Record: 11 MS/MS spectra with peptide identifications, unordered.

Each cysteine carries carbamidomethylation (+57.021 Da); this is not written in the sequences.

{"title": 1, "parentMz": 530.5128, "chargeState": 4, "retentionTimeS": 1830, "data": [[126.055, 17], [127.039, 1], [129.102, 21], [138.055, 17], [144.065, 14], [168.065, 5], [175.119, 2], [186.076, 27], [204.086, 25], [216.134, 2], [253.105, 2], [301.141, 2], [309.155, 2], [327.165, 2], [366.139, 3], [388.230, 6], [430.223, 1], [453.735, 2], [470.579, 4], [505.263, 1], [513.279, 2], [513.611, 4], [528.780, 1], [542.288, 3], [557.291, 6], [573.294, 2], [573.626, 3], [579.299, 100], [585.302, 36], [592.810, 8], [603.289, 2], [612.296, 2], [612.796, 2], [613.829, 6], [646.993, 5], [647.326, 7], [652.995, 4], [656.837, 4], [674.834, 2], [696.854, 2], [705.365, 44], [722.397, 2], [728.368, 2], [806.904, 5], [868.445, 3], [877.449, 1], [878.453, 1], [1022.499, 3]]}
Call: ESKPQAGTARPQDVNR + O-linked sugar of composition HexNAc1Hex1 (+365.132 Da) (site open)
How sure: very likely, 90%
Assigned peaks: oxonium HexNAc fragment (138.055), oxonium HexNAc fragment (144.065), oxonium HexNAc-2H2O (168.065), y1 (175.119), oxonium HexNAc-H2O (186.076), oxonium HexNAc (204.086), internal-SK (216.134), b3-H2O (327.165), oxonium HexHexNAc (366.139), y3 (388.230), y13^3 (470.579), y14^3 (513.279), y14^3+i (513.611), y9^2 (528.780), y15^3 (542.288), y10^2 (557.291), Y0^3 (585.302), y11^2 (592.810), Y1^3 (652.995), y12^2 (656.837), b13-H2O^2 (674.834), y13-NH3^2 (696.854), y13^2 (705.365), y6 (728.368), Y0^2 (877.449)

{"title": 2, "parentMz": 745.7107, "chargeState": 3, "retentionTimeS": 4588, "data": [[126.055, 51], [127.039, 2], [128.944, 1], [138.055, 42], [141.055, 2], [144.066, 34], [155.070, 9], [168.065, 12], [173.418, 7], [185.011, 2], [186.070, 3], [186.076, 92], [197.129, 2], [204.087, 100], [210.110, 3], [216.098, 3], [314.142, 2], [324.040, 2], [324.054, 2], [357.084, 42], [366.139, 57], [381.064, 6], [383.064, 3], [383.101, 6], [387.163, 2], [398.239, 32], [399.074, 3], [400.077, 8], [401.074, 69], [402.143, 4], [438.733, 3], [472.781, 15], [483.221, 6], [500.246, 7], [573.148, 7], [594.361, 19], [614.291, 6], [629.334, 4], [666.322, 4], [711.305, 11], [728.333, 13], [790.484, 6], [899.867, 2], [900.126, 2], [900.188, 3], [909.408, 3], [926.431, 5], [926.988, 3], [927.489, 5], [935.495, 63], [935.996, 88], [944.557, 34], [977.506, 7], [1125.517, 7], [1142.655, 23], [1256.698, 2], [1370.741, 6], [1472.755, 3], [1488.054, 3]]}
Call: SQGNINNPTPGPVPVPGPK with O-linked sugar of composition HexNAc1Hex1 (+365.132 Da); the site is not settled
How sure: very likely, 90%
Assigned peaks: oxonium HexNAc fragment (138.055), oxonium HexNAc fragment (144.066), oxonium HexNAc-2H2O (168.065), oxonium HexNAc-H2O (186.076), internal-PV (197.129), oxonium HexNAc (204.087), b2 (216.098), oxonium HexHexNAc (366.139), b4 (387.163), y4 (398.239), y10^2 (472.781), b5-NH3 (483.221), b5 (500.246), y6 (594.361), b6 (614.291), b7-NH3 (711.305), b7 (728.333), y8 (790.484), b9-NH3 (909.408), b9 (926.431), Y0^2 (935.495), Y0^2+i (935.996), y10 (944.557), y12 (1142.655), y13 (1256.698), y14 (1370.741), b15 (1472.755)

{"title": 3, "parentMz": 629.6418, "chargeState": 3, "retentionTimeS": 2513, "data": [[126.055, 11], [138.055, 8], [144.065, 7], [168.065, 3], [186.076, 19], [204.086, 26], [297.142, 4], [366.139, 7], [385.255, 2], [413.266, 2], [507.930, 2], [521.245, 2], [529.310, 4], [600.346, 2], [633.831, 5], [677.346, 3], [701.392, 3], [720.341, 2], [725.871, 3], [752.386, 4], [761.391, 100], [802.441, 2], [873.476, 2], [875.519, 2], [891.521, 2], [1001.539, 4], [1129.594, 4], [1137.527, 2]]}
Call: APSHQQATTAGSPLR and O-linked sugar of composition HexNAc1Hex1 (+365.132 Da), position not fixed by the fragments
How sure: very likely, 90%
Assigned peaks: oxonium HexNAc fragment (138.055), oxonium HexNAc fragment (144.065), oxonium HexNAc-2H2O (168.065), oxonium HexNAc-H2O (186.076), oxonium HexNAc (204.086), oxonium HexHexNAc (366.139), y3 (385.255), Y0^3 (507.930), b5 (521.245), y5 (529.310), y6 (600.346), y12^2 (633.831), y13^2 (677.346), y7 (701.392), b7 (720.341), y14^2 (725.871), Y0^2 (761.391), y8 (802.441), y9 (873.476), y10 (1001.539), y11 (1129.594), b12 (1137.527)

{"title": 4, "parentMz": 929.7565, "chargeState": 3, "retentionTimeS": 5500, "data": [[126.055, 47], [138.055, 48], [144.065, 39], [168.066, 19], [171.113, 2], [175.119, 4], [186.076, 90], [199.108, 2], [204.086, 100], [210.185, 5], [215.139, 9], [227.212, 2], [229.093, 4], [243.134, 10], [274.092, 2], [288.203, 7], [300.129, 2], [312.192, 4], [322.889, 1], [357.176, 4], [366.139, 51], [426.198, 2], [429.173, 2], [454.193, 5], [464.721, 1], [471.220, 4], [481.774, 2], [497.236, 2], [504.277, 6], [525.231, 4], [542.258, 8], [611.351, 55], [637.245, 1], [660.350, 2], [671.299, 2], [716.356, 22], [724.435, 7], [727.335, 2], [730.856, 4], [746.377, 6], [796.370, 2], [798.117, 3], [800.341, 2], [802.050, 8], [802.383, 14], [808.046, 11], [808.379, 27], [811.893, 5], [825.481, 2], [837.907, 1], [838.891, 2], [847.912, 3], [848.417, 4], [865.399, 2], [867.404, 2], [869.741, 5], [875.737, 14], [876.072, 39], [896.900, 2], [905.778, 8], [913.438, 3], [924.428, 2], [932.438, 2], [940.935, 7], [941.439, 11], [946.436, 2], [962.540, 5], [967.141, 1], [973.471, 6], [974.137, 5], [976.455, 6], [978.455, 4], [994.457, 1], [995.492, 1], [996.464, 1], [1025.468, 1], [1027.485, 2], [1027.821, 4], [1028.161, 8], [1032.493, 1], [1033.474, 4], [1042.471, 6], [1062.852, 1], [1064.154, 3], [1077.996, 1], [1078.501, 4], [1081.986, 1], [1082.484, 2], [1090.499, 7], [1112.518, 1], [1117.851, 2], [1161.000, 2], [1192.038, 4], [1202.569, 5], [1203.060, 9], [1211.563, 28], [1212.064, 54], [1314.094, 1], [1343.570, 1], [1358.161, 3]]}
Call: LENNAEEMGDEEVHT[+365.1322]IPPELR
How sure: very likely, 90%
Modifications: O-linked sugar of composition HexNAc1Hex1 on T15
Molecular formula: C115H183N29O49S
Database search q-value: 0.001
Assigned peaks: oxonium HexNAc fragment (138.055), oxonium HexNAc fragment (144.065), oxonium HexNAc-2H2O (168.066), y1 (175.119), oxonium HexNAc-H2O (186.076), oxonium HexNAc (204.086), a2 (215.139), internal-NN (229.093), b2 (243.134), y2 (288.203), internal-NNA (300.129), internal-TIP (312.192), b3 (357.176), oxonium HexHexNAc (366.139), internal-ENNA (429.173), b4-NH3 (454.193), b4 (471.220), y8^2 (481.774), b5-NH3 (525.231), b5 (542.258), y5 (611.351), y11^2 (660.350), b6 (671.299), y6 (724.435), y19^3 (727.335), y13^2 (746.377), b7 (800.341), Y0^3 (808.046), Y0^3+i (808.379), y14^2 (811.893), y7 (825.481), y15-H2O^2 (867.404), Y1^3 (875.737), Y1^3+i (876.072), y16^2 (940.935), y16^2+i (941.439), y8 (962.540), y17^2 (976.455), y18^2 (1033.474), y19-NH3^2 (1081.986), y19-NH3^2+i (1082.484), y19^2 (1090.499), Y0^2 (1211.563), Y0^2+i (1212.064)

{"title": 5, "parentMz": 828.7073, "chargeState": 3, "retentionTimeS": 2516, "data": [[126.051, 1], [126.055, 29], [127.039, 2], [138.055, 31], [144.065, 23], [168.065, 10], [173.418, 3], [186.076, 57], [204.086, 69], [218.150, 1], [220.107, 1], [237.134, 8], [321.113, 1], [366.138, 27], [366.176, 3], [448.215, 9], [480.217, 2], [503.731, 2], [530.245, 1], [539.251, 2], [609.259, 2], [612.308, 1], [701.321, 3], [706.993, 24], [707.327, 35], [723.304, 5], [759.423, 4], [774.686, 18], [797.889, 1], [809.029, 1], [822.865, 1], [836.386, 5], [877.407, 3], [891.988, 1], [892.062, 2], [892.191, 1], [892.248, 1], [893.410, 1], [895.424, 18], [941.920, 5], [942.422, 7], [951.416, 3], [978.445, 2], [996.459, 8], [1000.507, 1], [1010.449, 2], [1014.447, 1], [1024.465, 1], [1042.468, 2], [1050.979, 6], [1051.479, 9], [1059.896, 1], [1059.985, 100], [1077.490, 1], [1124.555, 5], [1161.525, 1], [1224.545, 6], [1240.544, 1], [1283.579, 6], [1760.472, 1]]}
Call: VHENENIGTTEPGEHQEAK, carrying O-linked sugar of composition HexNAc1Hex1 (+365.132 Da) at an undetermined site
How sure: very likely, 90%
Assigned peaks: oxonium HexNAc fragment (138.055), oxonium HexNAc fragment (144.065), oxonium HexNAc-2H2O (168.065), oxonium HexNAc-H2O (186.076), oxonium HexNAc (204.086), y2 (218.150), b2 (237.134), oxonium HexHexNAc (366.138), b3 (366.176), y8^2 (448.215), b4 (480.217), y9-H2O^2 (503.731), b10-H2O^2 (539.251), b5 (609.259), y5 (612.308), Y0^3 (706.993), Y0^3+i (707.327), b6 (723.304), Y1^3 (774.686), b15^2 (822.865), b7 (836.386), y16^2 (877.407), b8 (893.410), y8 (895.424), y17^2 (941.920), y17^2+i (942.422), b17^2 (951.416), y18^2 (1010.449), y9 (1024.465), Y0^2 (1059.985), b10-H2O (1077.490), Y1^2 (1161.525), b11 (1224.545), y12 (1283.579)

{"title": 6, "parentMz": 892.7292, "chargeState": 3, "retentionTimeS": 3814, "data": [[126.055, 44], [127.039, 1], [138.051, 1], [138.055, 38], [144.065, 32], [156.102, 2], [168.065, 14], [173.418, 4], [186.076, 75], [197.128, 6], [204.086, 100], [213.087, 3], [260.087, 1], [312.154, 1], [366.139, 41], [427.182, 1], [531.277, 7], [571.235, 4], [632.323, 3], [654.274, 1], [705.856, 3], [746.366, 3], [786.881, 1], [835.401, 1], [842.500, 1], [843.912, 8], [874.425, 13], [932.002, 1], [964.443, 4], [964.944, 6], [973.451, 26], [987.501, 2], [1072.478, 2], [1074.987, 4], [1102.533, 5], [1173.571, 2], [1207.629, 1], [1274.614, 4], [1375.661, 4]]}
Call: DGSPDVTTADIGANTPDATK + O-linked sugar of composition HexNAc2Hex2 (+730.264 Da) (site open)
How sure: very likely, 90%
Assigned peaks: oxonium HexNAc fragment (138.055), oxonium HexNAc fragment (144.065), oxonium HexNAc-2H2O (168.065), oxonium HexNAc-H2O (186.076), oxonium HexNAc (204.086), internal-PD (213.087), b3 (260.087), internal-PDV (312.154), oxonium HexHexNAc (366.139), y5 (531.277), b6 (571.235), y6 (632.323), b7-H2O (654.274), y7 (746.366), y17-NH3^2 (835.401), y17^2 (843.912), y9 (874.425), Y0^2 (973.451), y10 (987.501), b11 (1072.478), Y1^2 (1074.987), y11 (1102.533), y12 (1173.571), y13 (1274.614), y14 (1375.661)

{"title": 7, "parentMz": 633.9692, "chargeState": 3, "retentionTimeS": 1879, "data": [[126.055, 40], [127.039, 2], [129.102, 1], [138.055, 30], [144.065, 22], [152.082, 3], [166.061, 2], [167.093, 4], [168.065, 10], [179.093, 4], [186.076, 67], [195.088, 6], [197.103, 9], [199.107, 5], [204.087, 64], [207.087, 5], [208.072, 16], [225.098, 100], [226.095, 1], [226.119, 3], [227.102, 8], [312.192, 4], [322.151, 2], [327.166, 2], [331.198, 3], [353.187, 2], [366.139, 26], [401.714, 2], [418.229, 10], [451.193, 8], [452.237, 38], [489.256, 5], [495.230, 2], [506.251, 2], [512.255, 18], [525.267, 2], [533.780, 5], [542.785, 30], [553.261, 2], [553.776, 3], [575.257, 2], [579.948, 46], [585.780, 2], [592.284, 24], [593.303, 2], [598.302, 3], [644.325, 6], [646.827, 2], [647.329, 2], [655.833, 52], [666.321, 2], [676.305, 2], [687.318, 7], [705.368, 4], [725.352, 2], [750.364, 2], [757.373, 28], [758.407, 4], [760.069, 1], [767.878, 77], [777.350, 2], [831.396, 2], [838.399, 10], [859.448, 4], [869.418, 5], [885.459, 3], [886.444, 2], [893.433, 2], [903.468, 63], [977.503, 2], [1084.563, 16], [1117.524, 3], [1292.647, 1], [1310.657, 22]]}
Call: SHPEPQTPKDSPSK, carrying O-linked sugar of composition HexNAc1Hex1 (+365.132 Da) at an undetermined site
How sure: very likely, 90%
Assigned peaks: y1-H2O (129.102), oxonium HexNAc fragment (138.055), oxonium HexNAc fragment (144.065), oxonium HexNAc-2H2O (168.065), oxonium HexNAc-H2O (186.076), a2 (197.103), internal-TP (199.107), oxonium HexNAc (204.087), b2-H2O (207.087), b2 (225.098), internal-PQ (226.119), internal-PE (227.102), b3 (322.151), internal-PQT (327.166), y3 (331.198), oxonium HexHexNAc (366.139), y4 (418.229), b4 (451.193), Y0^3 (512.255), internal-PKDSP (525.267), y10-H2O^2 (533.780), y10^2 (542.785), internal-PEPQT (553.261), Y1^3 (579.948), y11-H2O^2 (598.302), y6-NH3 (644.325), y12-H2O^2 (646.827), y12-H2O^2+i (647.329), y12^2 (655.833), b6 (676.305), y7 (758.407), Y0^2 (767.878), b7 (777.350), y8 (859.448), Y1^2 (869.418), y10 (1084.563), b10 (1117.524), y12-H2O (1292.647), y12 (1310.657)

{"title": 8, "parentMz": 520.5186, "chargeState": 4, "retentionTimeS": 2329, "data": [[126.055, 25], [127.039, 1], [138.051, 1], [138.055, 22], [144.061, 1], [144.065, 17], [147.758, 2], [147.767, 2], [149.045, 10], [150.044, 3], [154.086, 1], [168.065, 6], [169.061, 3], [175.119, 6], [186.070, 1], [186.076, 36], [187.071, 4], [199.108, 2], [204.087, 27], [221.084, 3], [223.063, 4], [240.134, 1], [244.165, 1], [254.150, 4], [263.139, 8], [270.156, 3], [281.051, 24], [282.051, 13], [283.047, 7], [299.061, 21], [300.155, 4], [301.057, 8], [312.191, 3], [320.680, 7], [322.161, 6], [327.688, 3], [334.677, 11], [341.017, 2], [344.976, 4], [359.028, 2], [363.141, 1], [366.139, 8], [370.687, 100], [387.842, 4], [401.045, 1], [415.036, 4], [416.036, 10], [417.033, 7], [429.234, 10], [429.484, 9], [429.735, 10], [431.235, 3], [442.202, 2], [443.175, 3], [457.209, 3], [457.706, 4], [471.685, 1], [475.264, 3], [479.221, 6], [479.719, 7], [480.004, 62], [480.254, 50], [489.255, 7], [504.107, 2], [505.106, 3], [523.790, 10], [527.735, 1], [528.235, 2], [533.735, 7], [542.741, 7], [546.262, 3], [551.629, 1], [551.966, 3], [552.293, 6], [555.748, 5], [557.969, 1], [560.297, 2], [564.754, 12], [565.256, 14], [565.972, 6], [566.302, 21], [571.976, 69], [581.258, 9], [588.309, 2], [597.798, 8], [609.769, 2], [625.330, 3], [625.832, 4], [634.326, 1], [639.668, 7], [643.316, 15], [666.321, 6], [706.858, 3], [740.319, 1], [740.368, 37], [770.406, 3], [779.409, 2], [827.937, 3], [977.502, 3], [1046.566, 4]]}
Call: RPEREPPPT[+365.1322]PPRER
How sure: very likely, 90%
Modifications: O-linked sugar of composition HexNAc1Hex1 on T9
Molecular formula: C87H143N27O32
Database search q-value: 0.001
Assigned peaks: oxonium HexNAc fragment (138.055), oxonium HexNAc fragment (144.065), oxonium HexNAc-2H2O (168.065), y1 (175.119), oxonium HexNAc-H2O (186.076), oxonium HexNAc (204.087), b4^2 (270.156), y5^2 (327.688), b5^2 (334.677), oxonium HexHexNAc (366.139), Y0^4 (429.234), Y0^4+i (429.484), Y0^4+2i (429.735), y8^2 (475.264), Y1^4 (480.004), b8^2 (480.254), y9^2 (523.790), Y0^3 (571.976), y10^2 (588.309), Y1^3 (639.668), b13^2 (770.406), y13^2 (779.409), y9 (1046.566)

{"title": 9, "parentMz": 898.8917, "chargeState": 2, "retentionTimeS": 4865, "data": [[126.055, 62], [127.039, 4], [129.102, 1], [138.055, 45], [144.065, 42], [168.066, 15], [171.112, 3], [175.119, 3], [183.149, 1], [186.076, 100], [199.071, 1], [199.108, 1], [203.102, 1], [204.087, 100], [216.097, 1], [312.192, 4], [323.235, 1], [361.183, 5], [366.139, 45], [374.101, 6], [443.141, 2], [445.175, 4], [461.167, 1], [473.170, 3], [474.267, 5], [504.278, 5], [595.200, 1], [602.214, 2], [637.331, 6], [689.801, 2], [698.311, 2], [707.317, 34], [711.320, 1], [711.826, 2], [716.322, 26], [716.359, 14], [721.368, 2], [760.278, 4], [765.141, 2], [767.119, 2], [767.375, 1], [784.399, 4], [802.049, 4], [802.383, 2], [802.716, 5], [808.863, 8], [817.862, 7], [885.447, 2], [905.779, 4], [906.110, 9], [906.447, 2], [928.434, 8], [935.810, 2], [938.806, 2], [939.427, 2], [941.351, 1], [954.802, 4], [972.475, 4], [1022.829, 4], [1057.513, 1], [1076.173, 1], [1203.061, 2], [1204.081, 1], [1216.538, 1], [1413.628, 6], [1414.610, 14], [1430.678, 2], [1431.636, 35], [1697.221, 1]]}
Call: QSEDSTFYLGER, carrying O-linked sugar of composition HexNAc1Hex1 (+365.132 Da) at an undetermined site
How sure: very likely, 90%
Assigned peaks: oxonium HexNAc fragment (138.055), oxonium HexNAc fragment (144.065), oxonium HexNAc-2H2O (168.066), internal-LG (171.112), y1 (175.119), oxonium HexNAc-H2O (186.076), b2-NH3 (199.071), oxonium HexNAc (204.087), b2 (216.097), y3 (361.183), oxonium HexHexNAc (366.139), b4-NH3 (443.141), y4 (474.267), y5 (637.331), Y0^2 (716.322), y6-NH3 (767.375), y6 (784.399), Y1^2 (817.862), y7 (885.447), b8-NH3 (941.351), y8 (972.475), y10 (1216.538), Y0 (1431.636)

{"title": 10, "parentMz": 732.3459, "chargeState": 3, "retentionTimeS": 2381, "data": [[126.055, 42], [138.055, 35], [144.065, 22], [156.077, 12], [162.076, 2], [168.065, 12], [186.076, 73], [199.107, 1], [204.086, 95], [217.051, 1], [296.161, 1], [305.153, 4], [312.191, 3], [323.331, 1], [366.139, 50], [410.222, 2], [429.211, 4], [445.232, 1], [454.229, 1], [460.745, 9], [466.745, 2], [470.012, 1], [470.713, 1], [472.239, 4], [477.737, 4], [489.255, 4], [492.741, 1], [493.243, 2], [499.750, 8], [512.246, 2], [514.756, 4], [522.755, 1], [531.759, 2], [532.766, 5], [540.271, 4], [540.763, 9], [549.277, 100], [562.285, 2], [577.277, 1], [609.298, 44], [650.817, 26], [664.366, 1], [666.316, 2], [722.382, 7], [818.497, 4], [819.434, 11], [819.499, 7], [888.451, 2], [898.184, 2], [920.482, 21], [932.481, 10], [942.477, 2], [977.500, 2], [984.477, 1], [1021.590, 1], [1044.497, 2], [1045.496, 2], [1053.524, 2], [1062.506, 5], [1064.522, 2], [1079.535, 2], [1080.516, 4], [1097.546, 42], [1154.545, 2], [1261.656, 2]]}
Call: GRAGT[+933.3438]LPRDYR
How sure: very likely, 90%
Modifications: O-linked sugar of composition HexNAc3Hex2 on T5
Molecular formula: C89H147N23O41
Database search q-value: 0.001
Assigned peaks: oxonium HexNAc fragment (138.055), oxonium HexNAc fragment (144.065), oxonium HexNAc-2H2O (168.065), oxonium HexNAc-H2O (186.076), oxonium HexNAc (204.086), y4^2 (305.153), oxonium HexHexNAc (366.139), y6^2 (410.222), y7^2 (460.745), y8^2 (489.255), y4 (609.298), y6 (819.434), y7 (920.482), y8 (977.500), Y0 (1261.656)

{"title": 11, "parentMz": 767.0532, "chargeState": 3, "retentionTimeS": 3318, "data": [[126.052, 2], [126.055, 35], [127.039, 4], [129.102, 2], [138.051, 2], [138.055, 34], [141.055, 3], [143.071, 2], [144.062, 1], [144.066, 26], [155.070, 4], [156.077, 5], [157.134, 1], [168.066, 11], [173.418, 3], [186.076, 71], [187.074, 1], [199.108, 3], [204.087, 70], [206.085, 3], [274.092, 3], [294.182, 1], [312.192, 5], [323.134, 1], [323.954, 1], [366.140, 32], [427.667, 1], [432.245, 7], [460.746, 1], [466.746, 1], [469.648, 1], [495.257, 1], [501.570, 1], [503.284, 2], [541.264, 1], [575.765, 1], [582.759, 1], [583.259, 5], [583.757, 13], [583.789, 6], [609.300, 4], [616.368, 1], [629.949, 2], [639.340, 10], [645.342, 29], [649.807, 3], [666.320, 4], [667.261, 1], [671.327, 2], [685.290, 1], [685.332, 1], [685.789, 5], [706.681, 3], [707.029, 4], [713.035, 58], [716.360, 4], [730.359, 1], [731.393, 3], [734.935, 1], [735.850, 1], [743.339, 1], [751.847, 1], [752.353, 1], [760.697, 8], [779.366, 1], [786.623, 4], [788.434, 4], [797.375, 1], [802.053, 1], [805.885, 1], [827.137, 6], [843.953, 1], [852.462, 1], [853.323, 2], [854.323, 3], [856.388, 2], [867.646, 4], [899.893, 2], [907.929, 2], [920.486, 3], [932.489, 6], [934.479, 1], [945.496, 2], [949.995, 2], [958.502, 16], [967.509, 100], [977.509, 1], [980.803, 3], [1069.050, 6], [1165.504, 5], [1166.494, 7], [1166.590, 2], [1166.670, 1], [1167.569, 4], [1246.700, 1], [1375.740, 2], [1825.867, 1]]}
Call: ETQSIEKTSAKDLAPTSK and O-linked sugar of composition HexNAc1Hex1 (+365.132 Da), position not fixed by the fragments
How sure: very likely, 90%
Assigned peaks: y1-H2O (129.102), oxonium HexNAc fragment (138.055), oxonium HexNAc fragment (144.066), oxonium HexNAc-2H2O (168.066), oxonium HexNAc-H2O (186.076), internal-PT (199.108), oxonium HexNAc (204.087), oxonium HexHexNAc (366.140), y4 (432.245), y5 (503.284), b5-H2O (541.264), y6 (616.368), Y0^3 (645.342), Y1^3 (713.035), y7 (731.393), y15^2 (788.434), y16-NH3^2 (843.953), y16^2 (852.462), Y0^2 (967.509), Y1^2 (1069.050), y12 (1246.700), y13 (1375.740)

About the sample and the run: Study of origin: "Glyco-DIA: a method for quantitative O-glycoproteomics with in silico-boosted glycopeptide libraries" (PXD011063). The sample was obtained from Homo sapiens. The sample: material: serum; depletion: top 12 abundant proteins depleted; extract: Jacalin lectin enrichment (T/Tn glycopeptides), high-pH fractionated. Proteins were digested with trypsin. Setup: Orbitrap Fusion, HCD.